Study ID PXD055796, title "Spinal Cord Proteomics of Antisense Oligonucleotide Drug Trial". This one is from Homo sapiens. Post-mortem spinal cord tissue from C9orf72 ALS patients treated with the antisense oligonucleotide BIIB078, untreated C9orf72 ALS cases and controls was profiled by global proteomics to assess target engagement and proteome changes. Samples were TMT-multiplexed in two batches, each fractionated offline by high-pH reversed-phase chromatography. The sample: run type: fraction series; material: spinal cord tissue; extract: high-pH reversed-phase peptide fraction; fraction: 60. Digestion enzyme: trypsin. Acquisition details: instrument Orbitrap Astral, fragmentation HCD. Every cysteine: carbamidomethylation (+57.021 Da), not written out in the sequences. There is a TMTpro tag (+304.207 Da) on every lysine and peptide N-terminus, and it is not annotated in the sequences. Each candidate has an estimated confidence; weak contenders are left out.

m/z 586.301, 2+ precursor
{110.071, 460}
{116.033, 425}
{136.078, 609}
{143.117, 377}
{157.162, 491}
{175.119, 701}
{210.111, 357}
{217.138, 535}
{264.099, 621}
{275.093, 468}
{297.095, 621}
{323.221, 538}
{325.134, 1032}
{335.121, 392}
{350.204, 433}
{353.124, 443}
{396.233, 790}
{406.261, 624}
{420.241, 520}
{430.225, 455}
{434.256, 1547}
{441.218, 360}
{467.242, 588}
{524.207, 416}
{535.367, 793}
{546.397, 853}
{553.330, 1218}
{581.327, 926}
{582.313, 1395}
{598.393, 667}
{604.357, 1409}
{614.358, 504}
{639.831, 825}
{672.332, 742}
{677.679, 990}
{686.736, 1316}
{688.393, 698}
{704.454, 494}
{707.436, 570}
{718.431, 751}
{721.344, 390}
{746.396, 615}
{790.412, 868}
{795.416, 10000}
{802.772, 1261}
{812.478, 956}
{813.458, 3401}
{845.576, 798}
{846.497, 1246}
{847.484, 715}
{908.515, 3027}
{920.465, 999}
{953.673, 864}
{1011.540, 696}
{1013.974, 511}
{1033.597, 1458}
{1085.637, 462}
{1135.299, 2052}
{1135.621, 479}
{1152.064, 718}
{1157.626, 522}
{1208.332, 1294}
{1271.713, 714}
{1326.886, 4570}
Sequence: EFVDLMN
Assignment confidence: 70%
Observed mass: 1170.587 Da
Annotated peaks: y1-NH3 = 116.033 | y2 = 264.099 | a1 = 406.261 | b1 = 434.256 | a2 = 553.330 | b2 = 581.327 | b4 = 795.416 | b5 = 908.515